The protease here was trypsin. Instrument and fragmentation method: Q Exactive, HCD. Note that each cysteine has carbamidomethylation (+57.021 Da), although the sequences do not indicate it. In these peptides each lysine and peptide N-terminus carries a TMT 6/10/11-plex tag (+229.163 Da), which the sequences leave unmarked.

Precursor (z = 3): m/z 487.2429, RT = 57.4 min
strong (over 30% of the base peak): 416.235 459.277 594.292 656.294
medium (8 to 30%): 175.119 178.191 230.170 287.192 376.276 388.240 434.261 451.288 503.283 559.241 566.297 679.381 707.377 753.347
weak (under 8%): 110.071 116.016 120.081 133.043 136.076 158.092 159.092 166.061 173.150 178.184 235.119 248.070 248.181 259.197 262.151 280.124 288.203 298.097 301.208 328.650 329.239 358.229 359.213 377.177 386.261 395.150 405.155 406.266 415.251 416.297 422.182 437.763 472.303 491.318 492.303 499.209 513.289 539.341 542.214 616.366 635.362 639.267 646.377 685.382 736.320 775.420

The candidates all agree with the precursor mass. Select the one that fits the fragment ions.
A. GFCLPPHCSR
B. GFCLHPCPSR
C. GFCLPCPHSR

Candidate A, GFCLPPHCSR.

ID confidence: very strong
Assigned peaks: H immonium at 110.071; F immonium at 120.081; C(cam) immonium at 133.043; y1-NH3 at 158.092; y1 at 175.119; cleaved tag at 230.170; a1 at 259.197; y2 at 262.151; y4(2+) at 280.124; b1 at 287.192; y5(2+) at 328.650; y6(2+) at 377.177; PHC internal at 395.150; y3-NH3 at 405.155; a2 at 406.266; y3 at 422.182; b2 at 434.261; y4-NH3 at 542.214; y4 at 559.241; a3 at 566.297; b3 at 594.292; y5-NH3 at 639.267; y5 at 656.294; a4 at 679.381; b4 at 707.377; y6-NH3 at 736.320; y6 at 753.347